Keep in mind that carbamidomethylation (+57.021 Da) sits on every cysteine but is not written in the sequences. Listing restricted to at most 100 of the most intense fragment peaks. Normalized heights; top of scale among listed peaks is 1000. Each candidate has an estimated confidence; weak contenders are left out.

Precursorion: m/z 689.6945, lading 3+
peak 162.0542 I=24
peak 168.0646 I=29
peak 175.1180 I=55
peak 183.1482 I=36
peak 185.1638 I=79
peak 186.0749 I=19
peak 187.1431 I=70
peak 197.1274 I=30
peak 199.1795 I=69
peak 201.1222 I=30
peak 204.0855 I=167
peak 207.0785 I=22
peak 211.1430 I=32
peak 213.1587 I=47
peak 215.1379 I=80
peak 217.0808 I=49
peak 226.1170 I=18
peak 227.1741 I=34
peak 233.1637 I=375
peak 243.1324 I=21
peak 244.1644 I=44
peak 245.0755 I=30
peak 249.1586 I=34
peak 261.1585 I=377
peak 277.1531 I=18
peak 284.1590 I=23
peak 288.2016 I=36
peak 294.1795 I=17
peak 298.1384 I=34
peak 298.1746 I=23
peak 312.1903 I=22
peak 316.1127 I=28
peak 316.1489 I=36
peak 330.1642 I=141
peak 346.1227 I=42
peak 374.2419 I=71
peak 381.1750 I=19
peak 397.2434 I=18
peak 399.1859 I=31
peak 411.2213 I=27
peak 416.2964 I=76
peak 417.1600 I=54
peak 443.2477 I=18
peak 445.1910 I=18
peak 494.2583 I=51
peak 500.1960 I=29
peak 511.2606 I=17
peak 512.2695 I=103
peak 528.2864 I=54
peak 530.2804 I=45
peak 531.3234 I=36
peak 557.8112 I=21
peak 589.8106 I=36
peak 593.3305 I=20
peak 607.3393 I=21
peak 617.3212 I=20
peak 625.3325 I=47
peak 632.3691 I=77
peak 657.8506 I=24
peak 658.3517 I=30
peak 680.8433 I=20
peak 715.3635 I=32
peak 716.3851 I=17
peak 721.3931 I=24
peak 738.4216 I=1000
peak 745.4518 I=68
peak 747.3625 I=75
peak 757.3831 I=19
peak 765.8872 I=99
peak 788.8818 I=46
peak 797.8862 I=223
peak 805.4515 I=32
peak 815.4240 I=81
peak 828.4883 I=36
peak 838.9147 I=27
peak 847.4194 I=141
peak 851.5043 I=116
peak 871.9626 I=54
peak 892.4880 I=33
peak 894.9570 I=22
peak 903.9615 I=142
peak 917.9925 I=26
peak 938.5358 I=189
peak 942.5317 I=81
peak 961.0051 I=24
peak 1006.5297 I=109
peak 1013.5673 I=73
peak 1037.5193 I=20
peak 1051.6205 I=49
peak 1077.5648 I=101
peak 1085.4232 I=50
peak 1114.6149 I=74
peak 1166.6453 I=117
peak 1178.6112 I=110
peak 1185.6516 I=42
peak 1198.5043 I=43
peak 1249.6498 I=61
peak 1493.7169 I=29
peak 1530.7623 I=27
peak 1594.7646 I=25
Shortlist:
* FLIVTDEATANM(ox)LTDKLR (prob. 99%)
Formula: C90H151N23O30S
Error: -4.9 ppm
Matched intensity: 52%
Bonds covered: 15 of 17
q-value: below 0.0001
Order not fixed by the main ion series: F1-L2, D6-E7
Fragment ions:
- y1, 175.1180
- y2, 288.2016
- y3, 416.2964
- y4, 531.3234
- y5, 632.3691
- y6, 745.4518
- y7, 892.4880
- y8, 1006.5297
- y9, 1077.5648
- y10, 1178.6112
- y10^2, 589.8106
- y11, 1249.6498
- y11^2, 625.3325
- y13, 1493.7169
- y13^2, 747.3625
- y14, 1594.7646
- y14^2, 797.8862
- y15^2, 847.4194
- y16^2, 903.9615
- b2, 261.1585
- b3, 374.2419
- y7-CH4SO, 828.4883
- y8-CH4SO, 942.5317
- y9-CH4SO, 1013.5673
- y9-H2O^2, 530.2804
- y10-CH4SO, 1114.6149
- y10-CH4SO^2, 557.8112
- y11-CH4SO, 1185.6516
- y11-CH4SO^2, 593.3305
- y12-H2O^2, 680.8433
- y13-CH4SO^2, 715.3635
- y14-CH4SO, 1530.7623
- y14-CH4SO^2, 765.8872
- y14-H2O^2, 788.8818
- y15-CH4SO^2, 815.4240
- y15-NH3^2, 838.9147
- y16-CH4SO^2, 871.9626
- y16-H2O^2, 894.9570
- a2, 233.1637
- internal VTD-H2O, 298.1384
- internal DEA, 316.1127
- internal VTD, 316.1489
- internal LTD, 330.1642
- internal TDE, 346.1227
- internal TDEA, 417.1600
- internal VTDE, 445.1910

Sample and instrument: The digestion used trypsin. MS instrument: Orbitrap Fusion Lumos | fragmentation: HCD.